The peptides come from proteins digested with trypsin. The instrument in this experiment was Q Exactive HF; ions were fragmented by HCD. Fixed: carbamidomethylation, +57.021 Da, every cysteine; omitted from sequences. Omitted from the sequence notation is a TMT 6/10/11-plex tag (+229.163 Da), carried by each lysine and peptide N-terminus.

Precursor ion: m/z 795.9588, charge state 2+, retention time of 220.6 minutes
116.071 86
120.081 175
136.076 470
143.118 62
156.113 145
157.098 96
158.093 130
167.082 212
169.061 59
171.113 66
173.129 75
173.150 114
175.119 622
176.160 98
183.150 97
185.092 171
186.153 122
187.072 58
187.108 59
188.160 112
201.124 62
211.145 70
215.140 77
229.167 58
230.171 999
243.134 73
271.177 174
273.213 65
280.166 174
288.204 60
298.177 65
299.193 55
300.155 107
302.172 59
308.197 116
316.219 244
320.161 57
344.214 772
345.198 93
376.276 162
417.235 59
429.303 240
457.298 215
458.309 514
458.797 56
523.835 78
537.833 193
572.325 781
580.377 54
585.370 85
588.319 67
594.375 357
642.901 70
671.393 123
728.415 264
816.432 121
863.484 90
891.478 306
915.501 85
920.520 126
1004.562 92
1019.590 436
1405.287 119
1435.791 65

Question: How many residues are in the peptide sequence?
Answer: 12 residues in total.

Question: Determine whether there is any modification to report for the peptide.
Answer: Nope.

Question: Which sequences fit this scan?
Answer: NIDVGYLEGLLR
Posterior probability: 99%

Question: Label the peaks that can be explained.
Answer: y1 175.119, y2 288.204, y4 458.309, y8 920.520, y9 1019.590, b1 344.214, b2 457.298, b3 572.325, b4 671.393, b5 728.415, b6 891.478, b7 1004.562, y1-17 158.093, y2-17 271.177, a1 316.219, a2 429.303, a6 863.484, internal GL-28 143.118, internal VG 157.098, internal EG-18 169.061, internal GL 171.113, internal EG 187.072, internal LE-28 215.140, internal LE 243.134, internal LEG 300.155, internal VGY 320.161, immonium Y 136.076, intact tag 230.171

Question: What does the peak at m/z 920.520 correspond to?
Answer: m/z: 920.520 | Ion: y8 | Description: the last 8 residues (GYLEGLLR), charge 1+

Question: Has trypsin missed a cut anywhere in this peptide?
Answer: It has none.